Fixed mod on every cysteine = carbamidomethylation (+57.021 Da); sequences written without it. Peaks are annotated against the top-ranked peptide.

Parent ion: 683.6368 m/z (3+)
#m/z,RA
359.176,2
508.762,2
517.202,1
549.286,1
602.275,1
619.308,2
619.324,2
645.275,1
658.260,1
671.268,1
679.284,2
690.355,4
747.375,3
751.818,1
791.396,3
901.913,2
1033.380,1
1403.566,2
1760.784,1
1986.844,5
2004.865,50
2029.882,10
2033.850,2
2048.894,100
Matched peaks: 619.324 -> y(5), 690.355 -> y(6) +A, 791.396 -> y(7) +T, 508.762 -> y(9)++ +PQ, 359.176 -> b(3) +NMI, 1033.380 -> b(8), 517.202 -> b(8)++, 671.268 -> b(11)-H2O++, 2048.894 -> precursor
Sequence: NMIDKDEYPQTAAIEMR with an aluminium ion in place of three protons (+23.958 Da) (unlocalised)
Probability correct: 40%
Not ruled out: anything else - 60%

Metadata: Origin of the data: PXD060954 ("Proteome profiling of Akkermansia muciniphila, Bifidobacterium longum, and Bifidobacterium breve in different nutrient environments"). Derived from Akkermansia muciniphila ATCC BAA-835. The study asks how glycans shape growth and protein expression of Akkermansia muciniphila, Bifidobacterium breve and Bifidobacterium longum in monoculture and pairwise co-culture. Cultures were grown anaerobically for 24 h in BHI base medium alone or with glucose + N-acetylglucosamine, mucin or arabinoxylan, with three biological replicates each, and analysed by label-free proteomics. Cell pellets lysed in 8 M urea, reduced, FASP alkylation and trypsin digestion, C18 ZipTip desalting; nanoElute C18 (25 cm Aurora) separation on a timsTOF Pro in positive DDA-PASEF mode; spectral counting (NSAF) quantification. Proteins were proteolysed with trypsin. MS instrument: timsTOF Pro.